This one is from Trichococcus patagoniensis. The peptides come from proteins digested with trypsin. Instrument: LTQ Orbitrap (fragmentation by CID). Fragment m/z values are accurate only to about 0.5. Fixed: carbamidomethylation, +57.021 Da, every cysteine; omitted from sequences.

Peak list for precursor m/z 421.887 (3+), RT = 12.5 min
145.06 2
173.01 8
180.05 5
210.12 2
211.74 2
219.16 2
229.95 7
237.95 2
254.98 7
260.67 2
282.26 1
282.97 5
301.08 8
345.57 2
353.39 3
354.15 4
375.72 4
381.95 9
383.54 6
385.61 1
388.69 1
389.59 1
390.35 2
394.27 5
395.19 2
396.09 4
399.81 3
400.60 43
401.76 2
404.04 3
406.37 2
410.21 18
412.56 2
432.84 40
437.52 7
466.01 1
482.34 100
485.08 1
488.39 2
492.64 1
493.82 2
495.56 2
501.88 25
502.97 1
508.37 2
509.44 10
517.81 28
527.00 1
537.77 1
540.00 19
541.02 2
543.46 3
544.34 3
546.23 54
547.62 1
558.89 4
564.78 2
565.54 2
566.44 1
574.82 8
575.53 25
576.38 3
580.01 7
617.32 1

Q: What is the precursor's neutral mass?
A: First m/z − 1.00728, then × 3: 1262.639 Da.

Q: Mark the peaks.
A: y6^2+ at 375.72; y7^2+ +N at 432.84; y8^2+ +V at 482.34; y9^2+ +A at 517.81; y10^2+ +G at 546.23; y11^2+ +G at 574.82; b2 +DG at 173.01; b3 +G at 229.95; b4 +A at 301.08; a2 at 145.06; y9-17^2+ or b10^2+ at 509.44

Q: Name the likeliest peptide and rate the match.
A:
- DGGAVNYRGQVK (secure, 99%)

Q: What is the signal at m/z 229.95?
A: The signal at m/z 229.95 corresponds to b3, namely the first 3 residues (DGG), charge 1+.

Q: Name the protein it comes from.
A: Iron-regulated ABC transporter membrane component SufB (C8U37_11210, A0A2T5IIW4), residues 349 to 360.

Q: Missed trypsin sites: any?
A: The enzyme failed to cut after R8, giving a count of 1.